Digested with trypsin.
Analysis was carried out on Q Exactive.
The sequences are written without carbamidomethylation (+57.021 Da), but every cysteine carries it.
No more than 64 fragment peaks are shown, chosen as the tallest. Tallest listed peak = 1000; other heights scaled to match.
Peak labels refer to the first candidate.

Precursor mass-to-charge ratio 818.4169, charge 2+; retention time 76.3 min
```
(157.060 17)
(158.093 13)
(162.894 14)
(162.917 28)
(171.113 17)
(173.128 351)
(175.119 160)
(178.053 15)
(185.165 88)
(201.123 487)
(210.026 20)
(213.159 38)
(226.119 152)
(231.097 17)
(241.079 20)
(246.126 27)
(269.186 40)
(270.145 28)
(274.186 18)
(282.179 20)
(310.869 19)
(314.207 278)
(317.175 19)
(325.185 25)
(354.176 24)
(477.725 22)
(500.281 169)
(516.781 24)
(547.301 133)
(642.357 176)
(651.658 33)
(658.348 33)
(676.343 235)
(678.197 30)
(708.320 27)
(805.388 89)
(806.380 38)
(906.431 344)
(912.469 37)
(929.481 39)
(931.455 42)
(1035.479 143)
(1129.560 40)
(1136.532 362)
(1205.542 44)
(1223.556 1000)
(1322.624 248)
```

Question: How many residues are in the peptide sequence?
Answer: Length: 14 residues.

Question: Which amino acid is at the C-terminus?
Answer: Arginine, symbol R.

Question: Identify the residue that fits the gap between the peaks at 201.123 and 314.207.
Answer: The peaks are 113.084 apart, matching leucine or isoleucine (L/I) with residue mass 113.084.

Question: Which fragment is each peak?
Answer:
175.12	y1
274.19	y2
547.30	y4
676.34	y5
805.39	y6
906.43	y7
1035.48	y8
1136.53	y9
1223.56	y10
1322.62	y11
201.12	b2
314.21	b3
158.09	y1-17
1205.54	y10-18
173.13	a2
185.17	int(IV-28)
213.16	int(IV)
231.10	int(TE)

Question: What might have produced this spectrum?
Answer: SLIVSTETEECLVR (0.99)

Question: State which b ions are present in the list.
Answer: b2 and b3.

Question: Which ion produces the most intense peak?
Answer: What appears at m/z 1223.556 is y10, namely the last 10 residues (STETEECLVR), charge 1+.

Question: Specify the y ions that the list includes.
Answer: y1, y2, y4, y5, y6, y7, y8, y9, y10 and y11.